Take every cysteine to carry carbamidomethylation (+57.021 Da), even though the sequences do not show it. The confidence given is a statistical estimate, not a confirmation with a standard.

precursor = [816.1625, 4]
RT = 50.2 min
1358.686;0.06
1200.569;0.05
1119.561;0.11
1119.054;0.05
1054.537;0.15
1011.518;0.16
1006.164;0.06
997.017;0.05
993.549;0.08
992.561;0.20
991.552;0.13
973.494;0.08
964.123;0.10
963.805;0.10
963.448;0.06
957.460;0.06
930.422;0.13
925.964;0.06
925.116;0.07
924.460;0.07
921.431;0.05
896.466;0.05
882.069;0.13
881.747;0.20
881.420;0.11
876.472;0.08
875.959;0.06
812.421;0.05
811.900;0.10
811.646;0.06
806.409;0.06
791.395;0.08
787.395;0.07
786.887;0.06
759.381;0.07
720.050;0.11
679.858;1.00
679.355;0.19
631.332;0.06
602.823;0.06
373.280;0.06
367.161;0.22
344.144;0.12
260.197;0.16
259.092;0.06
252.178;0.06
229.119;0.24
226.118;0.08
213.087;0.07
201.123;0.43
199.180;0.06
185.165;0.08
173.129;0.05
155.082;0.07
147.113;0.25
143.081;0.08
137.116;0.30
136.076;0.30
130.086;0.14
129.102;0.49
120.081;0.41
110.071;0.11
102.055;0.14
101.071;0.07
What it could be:
  VEDFKNKYEDEINKRTEMENEFVLIK picked at isotope +1 | 90%
Modified residues: none
Elemental formula: C144H226N36O48S
Calculated mass: 3259.6071 Da
Measured neutral mass: 3260.621 Da (M+1 peak)
Residues the ladder does not order: V1-E2, F4-K7, E11-I12, N13-M18, E19-E21
Peak assignments:
1358.686;0.06 [unknown]
1200.569;0.05 [y19^2]
1119.561;0.11 [y18^2 isotope]
1119.054;0.05 [y18^2]
1054.537;0.15 [y17^2]
1011.518;0.16 [y24^3]
1006.164;0.06 [unknown]
997.017;0.05 [y16^2]
993.549;0.08 [unknown]
992.561;0.20 [y8 isotope]
991.552;0.13 [y8]
973.494;0.08 [unknown]
964.123;0.10 [unknown]
963.805;0.10 [unknown]
963.448;0.06 [b23^3]
957.460;0.06 [unknown]
930.422;0.13 [b22^3]
925.964;0.06 [unknown]
925.116;0.07 [unknown]
924.460;0.07 [unknown]
921.431;0.05 [unknown]
896.466;0.05 [unknown]
882.069;0.13 [unknown]
881.747;0.20 [b21^3 isotope]
881.420;0.11 [b21^3]
876.472;0.08 [unknown]
875.959;0.06 [y14^2]
812.421;0.05 [unknown]
811.900;0.10 [p-NH3^4 isotope]
811.646;0.06 [p-NH3^4]
806.409;0.06 [unknown]
791.395;0.08 [unknown]
787.395;0.07 [unknown]
786.887;0.06 [unknown]
759.381;0.07 [unknown]
720.050;0.11 [unknown]
679.858;1.00 [unknown]
679.355;0.19 [unknown]
631.332;0.06 [unknown]
602.823;0.06 [unknown]
373.280;0.06 [y3]
367.161;0.22 [unknown]
344.144;0.12 [b3]
260.197;0.16 [y2]
259.092;0.06 [unknown]
252.178;0.06 [unknown]
229.119;0.24 [b2]
226.118;0.08 [unknown]
213.087;0.07 [unknown]
201.123;0.43 [a2]
199.180;0.06 [unknown]
185.165;0.08 [unknown]
173.129;0.05 [unknown]
155.082;0.07 [unknown]
147.113;0.25 [y1]
143.081;0.08 [unknown]
137.116;0.30 [unknown]
136.076;0.30 [imm. Y]
130.086;0.14 [y1-NH3]
129.102;0.49 [y1-H2O]
120.081;0.41 [imm. F]
110.071;0.11 [unknown]
102.055;0.14 [imm. E]
101.071;0.07 [unknown]

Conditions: Sampled organism(s): Homo sapiens. The technique used to fragment the peptides was HCD.